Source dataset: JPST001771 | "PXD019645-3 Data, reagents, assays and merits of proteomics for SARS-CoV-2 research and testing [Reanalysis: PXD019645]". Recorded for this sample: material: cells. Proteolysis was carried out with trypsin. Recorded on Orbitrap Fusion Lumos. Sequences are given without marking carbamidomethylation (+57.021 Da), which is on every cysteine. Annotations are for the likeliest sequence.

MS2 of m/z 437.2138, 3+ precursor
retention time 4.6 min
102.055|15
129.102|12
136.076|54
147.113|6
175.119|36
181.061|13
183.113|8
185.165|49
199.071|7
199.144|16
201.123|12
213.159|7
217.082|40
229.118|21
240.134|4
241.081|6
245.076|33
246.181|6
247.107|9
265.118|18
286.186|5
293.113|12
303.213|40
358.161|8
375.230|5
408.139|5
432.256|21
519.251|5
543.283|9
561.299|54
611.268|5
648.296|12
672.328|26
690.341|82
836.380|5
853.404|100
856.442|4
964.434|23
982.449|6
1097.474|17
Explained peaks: [(175.119, "y1 +R"), (303.213, "y2 +K"), (432.256, "y3 +E"), (561.299, "y4 +E"), (690.341, "y5 +E"), (853.404, "y6 +Y"), (982.449, "y7 +E"), (1097.474, "y8 +D"), (213.159, "b2 +VL"), (286.186, "y2-NH3"), (543.283, "y4-H2O"), (672.328, "y5-H2O"), (836.380, "y6-NH3"), (964.434, "y7-H2O"), (185.165, "a2"), (201.123, "internal-LD-CO"), (217.082, "internal-DE-CO"), (229.118, "internal-LD"), (245.076, "internal-DE"), (265.118, "internal-EY-CO"), (293.113, "internal-EY"), (358.161, "internal-LDE"), (408.139, "internal-DEY"), (102.055, "E immonium"), (136.076, "Y immonium")]
Putative peptide: VLDEYEEEKR
Assignment confidence: very strong, 99%
Modifications: none
Calculated monoisotopic mass: 1308.6198 Da
Intensity explained: 85%
Bond coverage: 8 of 9
Residues whose order the peaks leave open: V1-L2